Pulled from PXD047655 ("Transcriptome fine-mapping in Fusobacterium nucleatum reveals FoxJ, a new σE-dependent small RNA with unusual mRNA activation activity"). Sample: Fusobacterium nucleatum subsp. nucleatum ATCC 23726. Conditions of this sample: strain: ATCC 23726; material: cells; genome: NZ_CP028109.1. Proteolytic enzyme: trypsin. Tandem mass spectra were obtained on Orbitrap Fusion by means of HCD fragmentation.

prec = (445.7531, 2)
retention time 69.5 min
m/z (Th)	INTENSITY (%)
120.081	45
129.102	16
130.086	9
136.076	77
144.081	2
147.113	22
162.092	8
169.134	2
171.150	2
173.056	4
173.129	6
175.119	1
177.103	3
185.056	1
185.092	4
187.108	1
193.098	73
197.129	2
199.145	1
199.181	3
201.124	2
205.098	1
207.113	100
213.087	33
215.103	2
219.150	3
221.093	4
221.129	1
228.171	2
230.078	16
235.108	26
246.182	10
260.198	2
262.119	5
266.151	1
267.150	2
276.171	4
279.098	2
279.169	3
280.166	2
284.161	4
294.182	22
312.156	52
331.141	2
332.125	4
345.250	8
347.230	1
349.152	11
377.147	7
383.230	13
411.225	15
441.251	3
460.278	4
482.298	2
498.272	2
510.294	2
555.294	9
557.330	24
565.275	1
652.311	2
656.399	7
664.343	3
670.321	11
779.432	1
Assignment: SFVPDVVK
Estimated probability: 99%
Runners-up: none close
Modified residues: none
Molecular formula: C42H67N9O12
Monoisotopic mass: 889.4909 Da
Mass error: +0.8 ppm
Matched intensity: 48%
Protein: L-lactate dehydrogenase (ldh, Q8RED8)
Location: 102-109
Protein's organism: Fusobacterium nucleatum
Neutral mass: 889.492 Da
Residues the ladder does not order: S1-F2
Fragment assignments: 147.113 y1, 246.182 y2, 345.250 y3, 460.278 y4, 557.330 y5, 279.169 y5(2+), 656.399 y6, 235.108 b2, 129.102 y1-H2O, 130.086 y1-NH3, 228.171 y2-H2O, 207.113 a2, 312.156 internal-VPD, 411.225 internal-VPDV, 120.081 imm(F)
Likely interfering peptide: GYDGGFFK, charge 2, m/z 445.71; its peaks: 221.093 b2, 294.182 y2, 441.251 y3, 498.272 y4, 555.294 y5, 670.321 y6